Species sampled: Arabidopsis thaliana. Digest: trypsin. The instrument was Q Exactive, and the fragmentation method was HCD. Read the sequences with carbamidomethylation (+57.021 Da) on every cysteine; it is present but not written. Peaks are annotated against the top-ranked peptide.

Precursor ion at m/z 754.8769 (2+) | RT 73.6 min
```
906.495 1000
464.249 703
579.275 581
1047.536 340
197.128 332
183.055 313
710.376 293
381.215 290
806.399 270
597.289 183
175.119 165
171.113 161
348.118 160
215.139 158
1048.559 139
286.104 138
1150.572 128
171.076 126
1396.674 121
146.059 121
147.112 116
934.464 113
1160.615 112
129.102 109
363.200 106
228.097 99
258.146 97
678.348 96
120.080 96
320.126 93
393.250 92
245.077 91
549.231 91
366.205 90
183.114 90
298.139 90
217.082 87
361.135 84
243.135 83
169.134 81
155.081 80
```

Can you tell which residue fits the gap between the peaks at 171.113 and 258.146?
A residue mass of 87.032, that of serine (S), matches the observed gap of 87.033.

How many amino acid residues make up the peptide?
Number of residues: 14.

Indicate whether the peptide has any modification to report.
Negative.

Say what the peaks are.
{"y1": 147.112, "y3": 381.215, "y5": 597.289, "y6": 710.376, "y8": 906.495, "y10": 1150.572, "b2": 171.113, "b3": 258.146, "y1-H2O": 129.102, "y3-H2O": 363.200, "y5-H2O": 579.275, "internal-GSTD": 361.135, "Imm-F": 120.080}

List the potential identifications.
1) IGSTDEPVITDSFK - 99%

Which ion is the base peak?
m/z 906.495 corresponds to y8, i.e. the last 8 residues (PVITDSFK), charge 1+.